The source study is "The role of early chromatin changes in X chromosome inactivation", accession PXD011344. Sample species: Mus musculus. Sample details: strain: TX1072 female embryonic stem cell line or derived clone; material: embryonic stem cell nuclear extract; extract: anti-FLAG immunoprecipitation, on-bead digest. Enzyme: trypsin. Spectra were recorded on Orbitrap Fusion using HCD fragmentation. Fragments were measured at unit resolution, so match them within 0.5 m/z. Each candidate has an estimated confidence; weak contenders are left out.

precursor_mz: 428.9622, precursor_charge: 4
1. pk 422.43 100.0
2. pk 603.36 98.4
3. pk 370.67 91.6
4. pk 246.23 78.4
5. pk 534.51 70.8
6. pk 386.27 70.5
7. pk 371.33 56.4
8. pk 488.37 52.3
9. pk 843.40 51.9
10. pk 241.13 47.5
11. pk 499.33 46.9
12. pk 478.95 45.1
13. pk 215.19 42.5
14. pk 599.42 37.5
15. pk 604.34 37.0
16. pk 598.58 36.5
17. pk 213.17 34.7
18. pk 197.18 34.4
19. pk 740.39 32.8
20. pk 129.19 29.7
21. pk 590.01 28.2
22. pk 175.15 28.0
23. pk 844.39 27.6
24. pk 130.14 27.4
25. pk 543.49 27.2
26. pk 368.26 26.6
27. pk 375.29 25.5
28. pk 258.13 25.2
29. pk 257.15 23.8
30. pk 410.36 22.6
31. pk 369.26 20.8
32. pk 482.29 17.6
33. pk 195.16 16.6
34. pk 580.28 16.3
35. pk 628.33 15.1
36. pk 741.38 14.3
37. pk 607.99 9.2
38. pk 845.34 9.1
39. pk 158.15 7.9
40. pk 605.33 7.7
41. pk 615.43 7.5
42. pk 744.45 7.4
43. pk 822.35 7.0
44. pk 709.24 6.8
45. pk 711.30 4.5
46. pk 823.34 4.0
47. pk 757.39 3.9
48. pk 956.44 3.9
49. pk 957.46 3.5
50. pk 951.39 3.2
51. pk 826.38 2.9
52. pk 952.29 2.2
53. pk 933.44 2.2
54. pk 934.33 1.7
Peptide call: KQELEEICHDLEAR (confidence 0.99)
Backbone bonds with an ion: 12 of 13; Protein: Myosin-9 (Myh9, Q8VDD5); Protein's organism: Mus musculus; Precursor neutral mass: 1711.820 Da
Peak labels: y7++ 422.43, y5 603.36, y2 246.23, b3 386.27, y4 488.37, y7 843.40, b4 499.33, y8++ 478.95, y5 iso1 604.34, y6 740.39, b2++ 129.19, y1 175.15, y7 iso1 844.39, y9++ 543.49, b3-H2O 368.26, y3 375.29, b2 257.15, b4-NH3 482.29, b5 628.33, y6 iso1 741.38, y10++ 607.99, y1-NH3 158.15, b6 757.39, y7-NH3 826.38